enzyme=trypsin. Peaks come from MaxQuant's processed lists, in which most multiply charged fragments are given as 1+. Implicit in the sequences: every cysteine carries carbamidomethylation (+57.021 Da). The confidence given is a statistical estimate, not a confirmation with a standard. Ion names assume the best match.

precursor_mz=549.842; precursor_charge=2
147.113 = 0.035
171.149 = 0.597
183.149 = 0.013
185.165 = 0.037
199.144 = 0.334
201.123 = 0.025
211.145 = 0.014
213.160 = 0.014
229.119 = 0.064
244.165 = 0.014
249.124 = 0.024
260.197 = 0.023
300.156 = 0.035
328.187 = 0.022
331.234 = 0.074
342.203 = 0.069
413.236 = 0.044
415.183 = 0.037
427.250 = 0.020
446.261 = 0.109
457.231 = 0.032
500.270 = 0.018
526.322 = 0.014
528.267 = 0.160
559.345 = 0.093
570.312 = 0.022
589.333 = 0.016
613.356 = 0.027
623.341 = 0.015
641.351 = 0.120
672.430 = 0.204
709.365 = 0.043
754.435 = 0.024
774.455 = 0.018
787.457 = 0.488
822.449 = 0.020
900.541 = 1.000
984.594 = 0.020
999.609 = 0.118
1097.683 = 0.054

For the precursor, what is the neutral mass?
With 1.00728 as the proton mass, (m/z − 1.00728) × 2 = 1097.669 Da.

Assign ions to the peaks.
147.11 (y1 +K); 260.20 (y2 +I); 331.23 (y3 +A); 446.26 (y4 +D); 559.35 (y5 +I); 672.43 (y6 +L); 787.46 (y7 +D); 900.54 (y8 +I); 999.61 (y9 +V); 199.14 (b2 +VV); 171.15 (a2); 185.17 (int VI-CO); 201.12 (int ID-CO); 213.16 (int VI); 229.12 (int ID); 300.16 (int IDA); 328.19 (int VID); 342.20 (int IDL); 457.23 (int DLID)

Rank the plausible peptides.
VVIDLIDAIK
Est. probability: 0.99
Other candidates: -

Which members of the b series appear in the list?
b2.

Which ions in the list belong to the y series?
y1, y2, y3, y4, y5, y6, y7, y8 and y9.

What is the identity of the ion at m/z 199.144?
It is b2 at m/z 199.144: the first 2 residues (VV), charge 1+.

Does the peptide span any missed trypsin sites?
No.